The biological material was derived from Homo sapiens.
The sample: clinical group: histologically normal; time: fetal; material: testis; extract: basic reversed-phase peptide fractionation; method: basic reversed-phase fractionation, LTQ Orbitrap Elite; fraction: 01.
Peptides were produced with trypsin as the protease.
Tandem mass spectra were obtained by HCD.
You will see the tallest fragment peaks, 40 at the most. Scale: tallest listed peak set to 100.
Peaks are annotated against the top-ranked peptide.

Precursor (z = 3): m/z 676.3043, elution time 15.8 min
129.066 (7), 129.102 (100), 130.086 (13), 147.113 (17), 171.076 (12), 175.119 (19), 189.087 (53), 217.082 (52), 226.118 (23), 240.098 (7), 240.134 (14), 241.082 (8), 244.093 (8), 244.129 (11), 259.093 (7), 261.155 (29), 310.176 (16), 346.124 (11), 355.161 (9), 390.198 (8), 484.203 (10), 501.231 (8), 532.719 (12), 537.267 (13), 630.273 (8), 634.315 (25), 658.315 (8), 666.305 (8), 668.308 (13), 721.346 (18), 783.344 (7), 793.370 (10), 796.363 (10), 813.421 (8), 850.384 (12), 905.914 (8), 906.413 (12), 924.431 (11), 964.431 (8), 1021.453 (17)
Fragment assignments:
- 147.113: y(1)+
- 261.155: y(2)+
- 390.198: y(3)+
- 537.267: y(4)+
- 668.308: y(5)+
- 796.363: y(6)+
- 924.431: y(7)+
- 905.914: y(14)++
- 217.082: b(2)+
- 346.124: b(3)+
- 129.102: y(1)-H2O+
- 130.086: y(1)-NH3+
- 244.129: y(2)-NH3+
- 906.413: y(7)-H2O+
- 189.087: a(2)+
- 241.082: int EE-H2O
- 244.093: int DQ
- 259.093: int EE
- 501.231: int EKDQ
First choice: SEEEKDQEKQQMFENK
How sure: 99%
Mods: none; Calculated mass: 2025.8949 Da; Protein match: STE20-like serine/threonine-protein kinase (SLK, Q9H2G2); Location: 469-484; Organism: Homo sapiens; Precursor neutral mass: 2025.891 Da; Residues whose order the peaks leave open: S1-E2, E4-K9